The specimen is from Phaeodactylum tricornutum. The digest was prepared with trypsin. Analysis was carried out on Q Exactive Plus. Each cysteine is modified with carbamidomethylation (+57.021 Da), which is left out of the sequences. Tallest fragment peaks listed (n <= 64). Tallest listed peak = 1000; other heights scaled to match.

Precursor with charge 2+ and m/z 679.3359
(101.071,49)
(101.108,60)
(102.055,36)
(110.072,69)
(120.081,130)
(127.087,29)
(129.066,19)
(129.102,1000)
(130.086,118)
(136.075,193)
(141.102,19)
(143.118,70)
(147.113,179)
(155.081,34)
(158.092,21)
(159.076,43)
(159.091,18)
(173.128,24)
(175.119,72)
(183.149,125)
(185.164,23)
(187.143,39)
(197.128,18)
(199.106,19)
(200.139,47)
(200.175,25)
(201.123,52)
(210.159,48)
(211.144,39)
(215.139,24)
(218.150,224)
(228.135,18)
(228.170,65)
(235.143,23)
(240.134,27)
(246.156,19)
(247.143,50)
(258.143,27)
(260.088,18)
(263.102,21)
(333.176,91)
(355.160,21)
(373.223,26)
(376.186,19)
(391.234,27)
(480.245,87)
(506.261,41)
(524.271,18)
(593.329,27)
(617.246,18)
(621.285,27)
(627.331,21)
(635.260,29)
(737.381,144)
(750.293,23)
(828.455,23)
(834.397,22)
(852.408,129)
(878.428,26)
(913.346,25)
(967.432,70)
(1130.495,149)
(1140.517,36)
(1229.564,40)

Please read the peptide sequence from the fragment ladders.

The precursor, m/z 679.3359 with charge state 2+, has neutral mass 1356.657 Da.

The y ions, taken from the C-terminus, build up from water plus a proton (19.018):
y1 147.113: +128.095 = K
y2 218.150: +71.037 = A
y3 333.176: +115.026 = D
y4 480.245: +147.069 = F
y5 593.329: +113.084 = L/I
y7 737.381: +144.052 = perhaps G + S (order unknown)
y8 852.408: +115.027 = a gap consistent with D
y9 967.432: +115.024 = D
y10 1130.495: +163.063 = Y
y11 1229.564: +99.069 = V
Final y -> MH+: 128.10 = K

b-ion series, N-terminus onward, starting at 1.007 (a proton):
b2 228.170: +227.163 = perhaps K + V (order unknown)
b3 391.234: +163.064 = Y
b4 506.261: +115.027 = D
b5 621.285: +115.024 = a gap consistent with D
b? 878.428: +257.143 = perhaps E + K, or R + T (order unknown)
b? 1140.517: +262.089 = perhaps D + F, or M + M (order unknown)
Last b ion to whole peptide (MH+, less water): 199.14 = perhaps A + K (order unknown)

These singly charged ions give only part of the sequence: KVYD<115.024><144.052>LFDAK. Mass does not tell L from I, so L stands for either.

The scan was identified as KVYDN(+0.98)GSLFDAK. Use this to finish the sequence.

Gap 115.024 -> N(+0.98) (115.027)
Gap 144.052 -> GS (144.053)
Peptide mass: 1356.656 Da (calculated).

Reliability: secure, 99%
What each peak is: 101.108: a1, 120.081: F immonium, 129.102: y1-H2O, 130.086: y1-NH3, 136.075: Y immonium, 147.113: y1, 200.139: y2-H2O, 200.175: a2, 201.123: y2-NH3, 210.159: b2-H2O, 211.144: b2-NH3, 218.150: y2, 228.170: b2, 240.134: GSL-H2O internal, 258.143: GSL internal, 260.088: N(+0.98)GS internal, 263.102: FD internal, 333.176: y3, 373.223: b3-H2O, 376.186: LFD internal, 391.234: b3, 480.245: y4, 506.261: b4, 593.329: y5, 621.285: b5, 737.381: y7, 834.397: y8-H2O, 852.408: y8, 878.428: b8, 967.432: y9, 1130.495: y10, 1140.517: b10, 1229.564: y11